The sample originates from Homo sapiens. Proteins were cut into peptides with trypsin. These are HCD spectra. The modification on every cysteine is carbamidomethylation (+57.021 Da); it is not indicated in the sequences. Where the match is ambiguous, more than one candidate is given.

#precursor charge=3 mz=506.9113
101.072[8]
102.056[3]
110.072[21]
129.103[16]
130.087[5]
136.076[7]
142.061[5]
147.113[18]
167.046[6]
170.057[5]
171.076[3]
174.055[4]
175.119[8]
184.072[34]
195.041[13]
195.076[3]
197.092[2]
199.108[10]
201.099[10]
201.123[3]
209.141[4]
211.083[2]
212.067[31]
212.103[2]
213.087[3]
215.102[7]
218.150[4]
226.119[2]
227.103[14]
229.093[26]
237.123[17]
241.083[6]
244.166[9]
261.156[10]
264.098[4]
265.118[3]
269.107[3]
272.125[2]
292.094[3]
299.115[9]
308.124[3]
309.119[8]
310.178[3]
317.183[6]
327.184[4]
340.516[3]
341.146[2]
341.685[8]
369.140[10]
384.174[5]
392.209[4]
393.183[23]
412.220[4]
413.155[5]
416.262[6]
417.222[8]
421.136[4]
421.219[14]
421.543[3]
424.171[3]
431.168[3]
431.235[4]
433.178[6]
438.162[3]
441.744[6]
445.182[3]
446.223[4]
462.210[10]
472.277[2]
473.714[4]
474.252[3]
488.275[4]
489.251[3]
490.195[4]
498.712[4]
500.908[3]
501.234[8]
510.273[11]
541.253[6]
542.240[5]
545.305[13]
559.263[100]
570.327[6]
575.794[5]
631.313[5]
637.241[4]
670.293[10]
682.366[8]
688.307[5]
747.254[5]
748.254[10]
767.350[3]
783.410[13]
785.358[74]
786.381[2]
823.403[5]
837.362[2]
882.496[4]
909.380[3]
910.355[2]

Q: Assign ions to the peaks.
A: y1 +R (175.119) | y3 +QI (416.262) | y4 +E (545.305) | y5 +H (682.366) | y5^2 (341.685) | y6 +T (783.410) | y6^2 (392.209) | y7^2 +V (441.744) | y8^2 +H (510.273) | y9^2 +M (575.794) | b2 +(-17.03)-QE (241.083) | b3 +Q (369.140) | b5 +MH (637.241) | b7 +VT (837.362) | y10-NH3^2 (631.313) | a2 (213.087) | a3 (341.146) | precursor-H2O^3 (500.908) | precursor-NH3^3 (501.234) | imm. Q (101.072) | imm. E (102.056) | imm. H (110.072)

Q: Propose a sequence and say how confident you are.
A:
  (-17.03)-QEQMHVTHEQIR (0.99)

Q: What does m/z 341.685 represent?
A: The ion y5^2 gives the peak at m/z 341.685; it corresponds to the last 5 residues (HEQIR), charge 2+.